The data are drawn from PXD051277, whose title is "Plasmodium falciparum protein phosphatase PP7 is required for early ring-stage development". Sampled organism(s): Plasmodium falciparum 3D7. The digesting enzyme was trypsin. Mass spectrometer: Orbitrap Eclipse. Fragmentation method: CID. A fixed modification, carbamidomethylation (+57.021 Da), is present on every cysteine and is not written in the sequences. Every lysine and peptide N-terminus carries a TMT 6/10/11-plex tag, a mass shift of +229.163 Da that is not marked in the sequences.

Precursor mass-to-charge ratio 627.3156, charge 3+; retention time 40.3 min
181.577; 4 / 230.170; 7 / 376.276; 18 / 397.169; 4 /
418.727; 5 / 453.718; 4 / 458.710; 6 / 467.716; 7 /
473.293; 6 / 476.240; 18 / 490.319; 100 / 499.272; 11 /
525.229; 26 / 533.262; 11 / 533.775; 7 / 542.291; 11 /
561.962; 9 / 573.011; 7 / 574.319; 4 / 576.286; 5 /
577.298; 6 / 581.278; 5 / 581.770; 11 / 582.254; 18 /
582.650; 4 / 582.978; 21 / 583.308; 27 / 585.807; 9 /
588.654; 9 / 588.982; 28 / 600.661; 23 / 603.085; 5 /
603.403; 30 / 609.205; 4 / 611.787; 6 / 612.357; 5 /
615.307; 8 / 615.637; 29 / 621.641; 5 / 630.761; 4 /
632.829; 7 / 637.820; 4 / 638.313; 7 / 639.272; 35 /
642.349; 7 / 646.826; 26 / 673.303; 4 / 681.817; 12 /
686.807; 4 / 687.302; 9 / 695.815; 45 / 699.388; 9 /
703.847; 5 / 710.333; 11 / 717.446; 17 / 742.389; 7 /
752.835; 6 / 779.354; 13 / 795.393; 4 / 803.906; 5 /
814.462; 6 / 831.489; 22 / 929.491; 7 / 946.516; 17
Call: S[Phospho]AELSHDNNINK (0.99)
Molecular formula: C70[13C]8H129N20[15N]2O29P
Matched intensity: 69%
Cleavages seen: 10 of 11
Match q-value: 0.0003
Source protein: Uncharacterized protein (PF3D7_1356100, Q8IDE1)
Residues: 708-719
Taxon: Plasmodium falciparum
Observed mass: 1878.925 Da
Assignments: {"490.319": "y2", "695.815": "b10++", "639.272": "b9++", "603.403": "y3", "525.229": "b7++", "646.826": "b10-H3PO4++", "831.489": "y5", "476.240": "b7-H3PO4++", "376.276": "y1", "582.254": "b8++", "946.516": "y6", "717.446": "y4", "779.354": "b5-H2O", "499.272": "b3-H3PO4", "710.333": "b4", "533.262": "b8-H3PO4++", "542.291": "y7++", "687.302": "b10-NH3++", "699.388": "b5-H3PO4", "585.807": "y8++", "929.491": "y6-NH3", "642.349": "y9++", "742.389": "y11++", "533.775": "y7-NH3++", "467.716": "b6++", "230.170": "intact tag", "752.835": "b11++", "458.710": "b6-H2O++", "814.462": "y5-NH3", "577.298": "y8-NH3++", "473.293": "y2-NH3", "621.641": "prec-NH3+++", "612.357": "b4-H3PO4", "703.847": "b11-H3PO4++", "418.727": "b6-H3PO4++", "397.169": "b1", "686.807": "b10-H2O++", "630.761": "b9-NH3++"}